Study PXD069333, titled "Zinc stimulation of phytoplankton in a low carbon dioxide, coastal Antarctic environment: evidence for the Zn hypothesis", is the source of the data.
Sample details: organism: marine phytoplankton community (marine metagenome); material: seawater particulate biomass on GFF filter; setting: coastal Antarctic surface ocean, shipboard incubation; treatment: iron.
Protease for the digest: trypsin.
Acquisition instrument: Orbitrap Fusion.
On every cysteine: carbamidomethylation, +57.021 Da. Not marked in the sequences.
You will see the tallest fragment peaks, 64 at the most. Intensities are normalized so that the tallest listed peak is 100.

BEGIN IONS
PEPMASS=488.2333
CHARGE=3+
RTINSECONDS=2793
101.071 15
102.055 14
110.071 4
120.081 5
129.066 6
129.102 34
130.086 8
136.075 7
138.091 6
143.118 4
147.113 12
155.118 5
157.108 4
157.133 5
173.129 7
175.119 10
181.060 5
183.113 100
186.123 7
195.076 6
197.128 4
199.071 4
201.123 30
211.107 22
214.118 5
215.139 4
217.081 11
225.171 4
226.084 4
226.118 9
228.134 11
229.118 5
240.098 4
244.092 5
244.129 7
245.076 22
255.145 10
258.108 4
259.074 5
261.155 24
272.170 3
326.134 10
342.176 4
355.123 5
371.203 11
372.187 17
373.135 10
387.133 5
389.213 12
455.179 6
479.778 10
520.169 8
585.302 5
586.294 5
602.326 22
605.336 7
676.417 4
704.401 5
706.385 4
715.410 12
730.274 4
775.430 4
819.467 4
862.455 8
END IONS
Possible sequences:
- EVDEQM[Oxidation]INVQNK (0.50)
- EVDEQM[Oxidation]LNVQNK (0.50)
The I/L forms fit the peaks equally well.
Neutral mass: 1461.678 Da
Peak annotations (top candidate): 147.113 is y1, 261.155 is y2, 389.213 is y3, 602.326 is y5, 715.410 is y6, 229.118 is b2, 129.102 is y1-H2O, 130.086 is y1-NH3, 244.129 is y2-NH3, 371.203 is y3-H2O, 372.187 is y3-NH3, 585.302 is y5-NH3, 211.107 is b2-H2O, 326.134 is b3-H2O, 455.179 is b4-H2O, 730.274 is b6-H2O, 102.055 is a1, 201.123 is a2, 342.176 is internal NVQ, 355.123 is internal DEQ-H2O, 373.135 is internal DEQ, 520.169 is internal DEQM[Oxidation], 101.071 is Q immonium